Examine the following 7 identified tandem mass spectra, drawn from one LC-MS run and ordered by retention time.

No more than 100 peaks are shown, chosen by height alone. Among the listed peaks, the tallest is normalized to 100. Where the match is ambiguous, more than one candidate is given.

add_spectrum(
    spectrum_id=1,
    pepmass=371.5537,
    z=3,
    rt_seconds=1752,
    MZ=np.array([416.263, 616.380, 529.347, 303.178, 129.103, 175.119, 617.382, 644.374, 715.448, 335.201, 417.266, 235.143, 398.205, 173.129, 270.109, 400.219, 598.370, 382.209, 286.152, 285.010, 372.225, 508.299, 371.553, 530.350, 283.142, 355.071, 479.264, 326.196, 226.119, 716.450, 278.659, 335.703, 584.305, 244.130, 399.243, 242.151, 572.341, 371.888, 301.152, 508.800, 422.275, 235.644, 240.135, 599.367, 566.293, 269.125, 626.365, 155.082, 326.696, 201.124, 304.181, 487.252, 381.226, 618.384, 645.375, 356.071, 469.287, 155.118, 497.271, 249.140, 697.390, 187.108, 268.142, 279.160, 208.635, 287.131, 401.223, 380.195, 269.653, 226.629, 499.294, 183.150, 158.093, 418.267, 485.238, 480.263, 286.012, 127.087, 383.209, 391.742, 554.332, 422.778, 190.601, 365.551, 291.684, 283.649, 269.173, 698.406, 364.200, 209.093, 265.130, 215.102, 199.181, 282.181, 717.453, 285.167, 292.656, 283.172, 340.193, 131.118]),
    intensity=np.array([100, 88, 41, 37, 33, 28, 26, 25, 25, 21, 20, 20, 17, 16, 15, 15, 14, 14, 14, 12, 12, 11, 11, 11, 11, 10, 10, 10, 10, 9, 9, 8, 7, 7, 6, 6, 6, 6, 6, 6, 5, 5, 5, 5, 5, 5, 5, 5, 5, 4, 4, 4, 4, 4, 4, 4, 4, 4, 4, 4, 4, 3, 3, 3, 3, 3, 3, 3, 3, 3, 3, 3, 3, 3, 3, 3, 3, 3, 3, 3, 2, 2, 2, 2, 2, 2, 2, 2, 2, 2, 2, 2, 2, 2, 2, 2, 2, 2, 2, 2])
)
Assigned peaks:
a2	127.087
b2	155.082
y1-NH3	158.093
internal SI-CO	173.129
y1	175.119
internal VS	187.108
b4-H2O²⁺	190.601
internal SI	201.124
y3²⁺	208.635
b5-H2O²⁺	240.135
internal LQ	242.151
internal DK	244.130
b5²⁺	249.140
b3	270.109
b6-H2O²⁺	283.649
y2-H2O	285.167
y2-NH3	286.152
b6²⁺	292.656
internal GDK	301.152
y2	303.178
y2 M+1	304.181
b7-H2O²⁺	340.193
p-H2O³⁺	365.551
p³⁺	371.553
p³⁺ M+1	371.888
b4-H2O	380.195
b4	398.205
internal GDKV	400.219
internal GDKV M+1	401.223
y3	416.263
y3 M+1	417.266
y3 M+2	418.267
y7²⁺	422.275
y7²⁺ M+1	422.778
b5-H2O	479.264
b5-H2O M+1	480.263
b5	497.271
y9-H2O²⁺	499.294
y9²⁺	508.299
y9²⁺ M+1	508.800
y4	529.347
y4 M+1	530.350
b6-H2O	566.293
b6	584.305
y5-H2O	598.370
y5-H2O M+1	599.367
y5	616.380
y5 M+1	617.382
y5 M+2	618.384
b7	697.390
y6	715.448
y6 M+1	716.450
y6 M+2	717.453
Sequence: PGDKVSILQR (0.99)
Mass error: +3.9 ppm | Source protein: Cobalamin binding intrinsic factor (CBLIF, P27352)

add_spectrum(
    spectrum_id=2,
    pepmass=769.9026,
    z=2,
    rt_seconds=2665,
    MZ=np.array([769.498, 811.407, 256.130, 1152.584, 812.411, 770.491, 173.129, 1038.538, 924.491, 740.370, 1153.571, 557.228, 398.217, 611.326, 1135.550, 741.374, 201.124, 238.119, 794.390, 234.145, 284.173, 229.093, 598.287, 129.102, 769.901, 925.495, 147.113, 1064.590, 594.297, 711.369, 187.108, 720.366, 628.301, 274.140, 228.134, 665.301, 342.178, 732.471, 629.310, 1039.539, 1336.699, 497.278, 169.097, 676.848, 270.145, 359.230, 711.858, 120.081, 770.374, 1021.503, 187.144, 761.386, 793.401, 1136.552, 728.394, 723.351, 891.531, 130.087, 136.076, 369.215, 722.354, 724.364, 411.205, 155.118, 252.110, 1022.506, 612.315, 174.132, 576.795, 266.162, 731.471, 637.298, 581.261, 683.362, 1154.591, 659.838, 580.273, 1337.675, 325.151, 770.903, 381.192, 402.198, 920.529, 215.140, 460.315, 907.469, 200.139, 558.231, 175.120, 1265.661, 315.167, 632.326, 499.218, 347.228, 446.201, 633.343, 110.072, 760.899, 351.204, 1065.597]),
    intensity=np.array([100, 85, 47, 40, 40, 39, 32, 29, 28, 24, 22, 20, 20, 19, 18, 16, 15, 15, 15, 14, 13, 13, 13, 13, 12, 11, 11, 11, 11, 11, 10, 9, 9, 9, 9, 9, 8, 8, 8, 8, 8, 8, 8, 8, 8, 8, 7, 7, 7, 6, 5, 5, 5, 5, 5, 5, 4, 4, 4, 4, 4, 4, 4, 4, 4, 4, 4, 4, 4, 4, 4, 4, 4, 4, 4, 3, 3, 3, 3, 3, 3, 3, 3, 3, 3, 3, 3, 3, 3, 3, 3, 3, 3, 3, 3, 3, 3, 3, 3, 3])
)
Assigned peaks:
imm(H)	110.072
y1-H2O	129.102
y1-NH3	130.087
y1	147.113
b2-H2O	169.097
internal SI-CO	173.129
internal SI-CO M+1	174.132
b2	187.108
internal IN-CO	200.139
internal SI	201.124
internal IN	228.134
internal NN	229.093
internal NH	252.110
b3-H2O	256.130
y2-H2O	266.162
b3	274.140
y2	284.173
internal SIN	315.167
internal INN	342.178
b4-H2O	369.215
y3-NH3	381.192
y3	398.217
internal SSIN	402.198
y10²⁺	576.795
y5-NH3	594.297
b6-NH3	598.287
y5	611.326
y12²⁺	676.848
b7-NH3	711.369
y13-NH3²⁺	711.858
y13²⁺	720.366
y6-H2O	722.354
b7	728.394
y6	740.370
y6 M+1	741.374
p-H2O²⁺	760.899
p-NH3²⁺	761.386
p²⁺	769.901
y7-H2O	793.401
y7	811.407
y7 M+1	812.411
y8-NH3	907.469
y8	924.491
y8 M+1	925.495
y9-NH3	1021.503
y9-NH3 M+1	1022.506
y9	1038.538
y9 M+1	1039.539
y10-NH3	1135.550
y10-NH3 M+1	1136.552
y10	1152.584
y11	1265.661
Sequence: VSSINNIAENVNHK (0.99)
Mass error: +3.8 ppm | Source protein: Cobalamin binding intrinsic factor (CBLIF, P27352)

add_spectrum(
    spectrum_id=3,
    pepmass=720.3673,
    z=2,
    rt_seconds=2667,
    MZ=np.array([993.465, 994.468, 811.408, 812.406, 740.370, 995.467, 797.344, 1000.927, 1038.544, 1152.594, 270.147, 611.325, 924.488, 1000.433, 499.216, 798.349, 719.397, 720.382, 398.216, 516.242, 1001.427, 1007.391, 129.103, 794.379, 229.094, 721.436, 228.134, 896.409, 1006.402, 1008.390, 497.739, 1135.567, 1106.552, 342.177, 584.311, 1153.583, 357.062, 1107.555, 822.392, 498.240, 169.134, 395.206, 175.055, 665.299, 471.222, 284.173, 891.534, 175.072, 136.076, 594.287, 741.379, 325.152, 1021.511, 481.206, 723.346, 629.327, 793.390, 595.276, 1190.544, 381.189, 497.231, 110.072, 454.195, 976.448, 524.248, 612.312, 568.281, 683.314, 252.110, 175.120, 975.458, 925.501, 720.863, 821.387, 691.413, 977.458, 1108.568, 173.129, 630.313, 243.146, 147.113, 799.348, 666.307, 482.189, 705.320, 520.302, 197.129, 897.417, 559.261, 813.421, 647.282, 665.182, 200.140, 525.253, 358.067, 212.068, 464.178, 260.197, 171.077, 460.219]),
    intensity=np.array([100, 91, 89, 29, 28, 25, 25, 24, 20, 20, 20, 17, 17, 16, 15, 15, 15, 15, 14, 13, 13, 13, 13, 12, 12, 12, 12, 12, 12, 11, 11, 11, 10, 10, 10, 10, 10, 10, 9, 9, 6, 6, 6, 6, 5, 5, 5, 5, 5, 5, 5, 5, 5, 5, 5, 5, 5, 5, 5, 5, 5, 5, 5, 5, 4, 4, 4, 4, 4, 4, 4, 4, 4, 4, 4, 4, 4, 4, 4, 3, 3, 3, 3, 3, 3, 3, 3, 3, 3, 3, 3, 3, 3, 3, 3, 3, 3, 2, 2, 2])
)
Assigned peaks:
imm(H)	110.072
y1-H2O	129.103
y1	147.113
b2	175.072
b3-H2O	270.147
y2	284.173
internal INN	342.177
y3-NH3	381.189
y3	398.216
b5-NH3	499.216
b5	516.242
y10-NH3²⁺	568.281
y5	611.325
b6	629.327
y6-NH3	723.346
y6	740.370
y6 M+1	741.379
y7-H2O	793.390
y7-NH3	794.379
y7	811.408
y7 M+1	812.406
y8	924.488
y9-NH3	1021.511
y9	1038.544
Sequence: SSINNIAENVNHK (0.99)
Mass error: +2.5 ppm | Source protein: Cobalamin binding intrinsic factor (CBLIF, P27352)

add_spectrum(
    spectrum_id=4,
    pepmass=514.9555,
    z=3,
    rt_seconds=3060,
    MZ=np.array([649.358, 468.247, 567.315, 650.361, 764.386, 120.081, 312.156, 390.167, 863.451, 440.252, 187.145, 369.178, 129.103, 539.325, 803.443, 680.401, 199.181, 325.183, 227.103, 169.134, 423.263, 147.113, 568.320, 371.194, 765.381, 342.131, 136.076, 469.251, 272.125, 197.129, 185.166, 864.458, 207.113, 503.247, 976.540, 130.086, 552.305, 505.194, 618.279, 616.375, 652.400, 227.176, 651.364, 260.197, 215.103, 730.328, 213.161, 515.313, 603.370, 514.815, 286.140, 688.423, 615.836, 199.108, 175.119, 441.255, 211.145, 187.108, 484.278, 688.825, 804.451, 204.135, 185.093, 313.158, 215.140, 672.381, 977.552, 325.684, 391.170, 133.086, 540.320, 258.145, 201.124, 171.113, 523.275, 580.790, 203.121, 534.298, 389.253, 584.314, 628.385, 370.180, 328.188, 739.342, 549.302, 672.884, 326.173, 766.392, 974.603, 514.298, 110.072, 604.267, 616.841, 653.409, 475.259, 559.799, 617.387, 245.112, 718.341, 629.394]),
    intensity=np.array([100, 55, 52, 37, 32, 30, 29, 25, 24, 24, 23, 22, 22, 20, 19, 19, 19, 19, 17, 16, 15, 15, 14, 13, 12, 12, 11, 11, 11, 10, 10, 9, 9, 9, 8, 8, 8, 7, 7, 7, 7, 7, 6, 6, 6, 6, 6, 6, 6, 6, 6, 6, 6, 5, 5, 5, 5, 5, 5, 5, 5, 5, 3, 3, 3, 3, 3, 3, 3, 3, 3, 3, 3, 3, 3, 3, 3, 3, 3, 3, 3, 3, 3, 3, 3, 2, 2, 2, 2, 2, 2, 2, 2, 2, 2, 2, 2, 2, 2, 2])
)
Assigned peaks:
y1-H2O	129.103
y1-NH3	130.086
imm(Y)	136.076
y1	147.113
a2	169.134
internal VL-CO	185.166
internal VD-CO	187.108
b2	197.129
internal PE-CO	199.108
internal VL	213.161
internal VD	215.103
internal PE	227.103
y2	260.197
internal VDG	272.125
b3	312.156
b3 M+1	313.158
y5²⁺	325.183
y5²⁺ M+1	325.684
internal LVD	328.188
internal DPE	342.131
b4	369.178
b4 M+1	370.180
internal VDGV	371.194
internal PEY	390.167
internal PEY M+1	391.170
y3	423.263
a5	440.252
a5 M+1	441.255
b5	468.247
b5 M+1	469.251
internal DPEY	505.194
y4-H2O	534.298
a6	539.325
b6-H2O	549.302
y4	552.305
b6	567.315
b6 M+1	568.320
y5	649.358
y5 M+1	650.361
y5 M+2	651.364
a7	652.400
a7 M+1	653.409
b7	680.401
y6	764.386
y7	863.451
y7 M+1	864.458
y8	976.540
y8 M+1	977.552
Sequence: PVDGVVLVDPEYLK (0.99)
Mass error: +6.8 ppm | Source protein: Beta-arrestin-1 (ARRB1, P49407)

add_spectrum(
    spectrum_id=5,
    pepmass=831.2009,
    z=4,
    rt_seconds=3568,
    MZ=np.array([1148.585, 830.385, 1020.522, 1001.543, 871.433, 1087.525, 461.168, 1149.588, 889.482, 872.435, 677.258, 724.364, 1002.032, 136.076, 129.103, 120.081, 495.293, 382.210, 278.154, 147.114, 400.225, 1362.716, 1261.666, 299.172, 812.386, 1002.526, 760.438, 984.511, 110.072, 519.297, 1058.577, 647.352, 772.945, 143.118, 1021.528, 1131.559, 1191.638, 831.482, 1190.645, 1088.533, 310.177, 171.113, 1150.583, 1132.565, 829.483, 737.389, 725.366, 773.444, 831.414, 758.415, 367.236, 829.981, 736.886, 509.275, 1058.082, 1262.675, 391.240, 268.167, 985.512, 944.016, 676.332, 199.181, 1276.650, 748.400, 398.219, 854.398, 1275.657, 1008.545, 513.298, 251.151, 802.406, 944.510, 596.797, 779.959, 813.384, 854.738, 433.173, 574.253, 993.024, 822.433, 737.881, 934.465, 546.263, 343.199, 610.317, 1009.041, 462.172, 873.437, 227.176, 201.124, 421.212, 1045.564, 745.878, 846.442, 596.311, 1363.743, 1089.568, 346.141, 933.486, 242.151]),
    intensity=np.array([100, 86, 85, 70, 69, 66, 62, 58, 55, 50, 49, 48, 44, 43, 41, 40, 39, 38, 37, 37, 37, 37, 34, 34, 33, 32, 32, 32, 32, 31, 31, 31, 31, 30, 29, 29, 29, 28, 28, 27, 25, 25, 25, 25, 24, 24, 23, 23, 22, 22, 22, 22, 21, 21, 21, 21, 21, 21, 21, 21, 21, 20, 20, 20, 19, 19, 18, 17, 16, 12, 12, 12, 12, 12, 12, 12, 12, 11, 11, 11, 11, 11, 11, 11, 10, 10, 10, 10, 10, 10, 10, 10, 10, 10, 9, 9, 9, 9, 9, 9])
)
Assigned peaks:
imm(H)	110.072
y1-H2O	129.103
y1	147.114
y2	278.154
internal IQT	343.199
y3	391.240
b10³⁺	398.219
y4	519.297
y5	647.352
y12-H2O²⁺	736.886
b13-H2O²⁺	737.389
y12²⁺	745.878
y6	760.438
y7	889.482
y8	1020.522
y8 M+1	1021.528
y9-NH3	1131.559
y9-NH3 M+1	1132.565
y9	1148.585
y9 M+1	1149.588
y9 M+2	1150.583
y10	1261.666
y10 M+1	1262.675
y11	1362.716
Sequence: (ac)-IHRVKRSASDDPSRAIQTLQMELQQIMK (0.90); or IHRVK(ac)RSASDDPSRAIQTLQMELQQIMK (0.05)
Too few site-determining ions to place the modification firmly.
Mass error: +9.0 ppm | Source protein: Glutamine--fructose-6-phosphate aminotransferase [isomerizing] 2 (GFPT2, O94808)

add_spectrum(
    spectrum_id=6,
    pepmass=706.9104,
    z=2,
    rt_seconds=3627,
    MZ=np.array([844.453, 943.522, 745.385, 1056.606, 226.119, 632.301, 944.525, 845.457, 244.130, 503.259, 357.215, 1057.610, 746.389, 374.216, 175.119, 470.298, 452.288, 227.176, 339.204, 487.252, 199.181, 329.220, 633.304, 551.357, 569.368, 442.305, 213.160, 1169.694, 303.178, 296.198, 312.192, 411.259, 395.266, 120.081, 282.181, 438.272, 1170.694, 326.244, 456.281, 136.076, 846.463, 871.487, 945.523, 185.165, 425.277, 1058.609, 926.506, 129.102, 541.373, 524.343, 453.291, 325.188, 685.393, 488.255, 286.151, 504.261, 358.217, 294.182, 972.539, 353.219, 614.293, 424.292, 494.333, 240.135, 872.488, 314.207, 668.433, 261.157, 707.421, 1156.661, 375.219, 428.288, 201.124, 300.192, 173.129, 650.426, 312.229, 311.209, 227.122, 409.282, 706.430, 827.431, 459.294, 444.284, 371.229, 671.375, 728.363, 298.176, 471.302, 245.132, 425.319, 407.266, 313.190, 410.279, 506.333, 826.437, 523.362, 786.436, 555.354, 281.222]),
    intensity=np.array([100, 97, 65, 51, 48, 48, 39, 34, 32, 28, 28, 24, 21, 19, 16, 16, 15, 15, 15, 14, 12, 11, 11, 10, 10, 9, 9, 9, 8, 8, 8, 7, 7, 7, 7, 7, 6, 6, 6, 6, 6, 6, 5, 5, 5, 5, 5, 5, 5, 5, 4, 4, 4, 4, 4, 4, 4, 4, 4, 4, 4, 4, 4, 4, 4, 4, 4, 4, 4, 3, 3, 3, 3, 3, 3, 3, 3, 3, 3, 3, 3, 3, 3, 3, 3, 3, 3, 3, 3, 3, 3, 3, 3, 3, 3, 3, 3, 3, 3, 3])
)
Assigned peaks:
y1	175.119
internal VL-CO	185.165
internal LL-CO	199.181
internal VL	213.160
b3-H2O	226.119
b3-H2O M+1	227.122
internal LL	227.176
b3	244.130
b3 M+1	245.132
internal SVL-H2O	282.181
y2-NH3	286.151
internal SVL	300.192
y2	303.178
internal LVV	312.229
internal VLL	326.244
a4	329.220
b4-H2O	339.204
b4	357.215
b4 M+1	358.217
y3	374.216
y3 M+1	375.219
a5	442.305
b5-H2O	452.288
b5-H2O M+1	453.291
b5	470.298
b5 M+1	471.302
y4	503.259
y4 M+1	504.261
a6	541.373
b6-H2O	551.357
b6	569.368
y5-H2O	614.293
y5	632.301
y5 M+1	633.304
b7-H2O	650.426
b7	668.433
y6-NH3	728.363
y6	745.385
y6 M+1	746.389
y7-H2O	826.437
y7-NH3	827.431
y7	844.453
y7 M+1	845.457
y7 M+2	846.463
y8	943.522
y8 M+1	944.525
y8 M+2	945.523
y9	1056.606
y9 M+1	1057.610
y9 M+2	1058.609
y10	1169.694
y10 M+1	1170.694
Sequence: GSVLLVVLEEAQR (0.99)
Mass error: +2.0 ppm | Source protein: Cobalamin binding intrinsic factor (CBLIF, P27352)

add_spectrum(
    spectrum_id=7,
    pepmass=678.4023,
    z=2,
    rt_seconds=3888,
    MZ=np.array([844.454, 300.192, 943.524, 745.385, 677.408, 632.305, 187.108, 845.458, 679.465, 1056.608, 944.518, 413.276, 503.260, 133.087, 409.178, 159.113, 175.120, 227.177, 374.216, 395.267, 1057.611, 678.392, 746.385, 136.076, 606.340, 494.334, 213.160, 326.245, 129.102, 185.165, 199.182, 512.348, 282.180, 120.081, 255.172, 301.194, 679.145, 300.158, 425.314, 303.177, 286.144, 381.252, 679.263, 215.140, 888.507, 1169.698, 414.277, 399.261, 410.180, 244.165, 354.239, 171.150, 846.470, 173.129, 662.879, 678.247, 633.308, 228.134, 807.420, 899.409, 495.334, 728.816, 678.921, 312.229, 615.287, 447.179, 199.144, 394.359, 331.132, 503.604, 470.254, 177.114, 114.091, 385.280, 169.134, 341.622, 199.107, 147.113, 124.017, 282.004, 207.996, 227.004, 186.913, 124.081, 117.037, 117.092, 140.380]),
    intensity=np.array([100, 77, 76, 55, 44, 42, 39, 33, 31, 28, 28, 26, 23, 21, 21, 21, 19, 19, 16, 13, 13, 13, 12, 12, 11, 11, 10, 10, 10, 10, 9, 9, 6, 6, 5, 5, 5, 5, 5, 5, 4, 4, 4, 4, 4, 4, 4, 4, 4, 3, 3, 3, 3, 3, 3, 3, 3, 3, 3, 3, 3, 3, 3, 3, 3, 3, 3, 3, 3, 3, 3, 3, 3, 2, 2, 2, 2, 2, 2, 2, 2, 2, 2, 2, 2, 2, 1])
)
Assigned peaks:
a2	159.113
internal VV-CO	171.150
y1	175.120
internal VL-CO	185.165
b2	187.108
internal VV	199.144
internal LL-CO	199.182
internal VL	213.160
internal LL	227.177
b3-H2O	282.180
b3	300.192
b3 M+1	301.194
y2	303.177
internal LVV	312.229
internal VLL	326.245
y3	374.216
a4	385.280
b4-H2O	395.267
b4	413.276
b4 M+1	414.277
internal VLLV	425.314
b5-H2O	494.334
b5-H2O M+1	495.334
y4	503.260
b5	512.348
y5	632.305
y5 M+1	633.308
y6	745.385
y6 M+1	746.385
y7	844.454
y7 M+1	845.458
y8	943.524
y9	1056.608
y9 M+1	1057.611
y10	1169.698
Sequence: SVLLVVLEEAQR (0.99)
Mass error: +5.9 ppm | Source protein: Cobalamin binding intrinsic factor (CBLIF, P27352)

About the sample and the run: This sample is of Homo sapiens origin. Spectra were acquired by HCD fragmentation.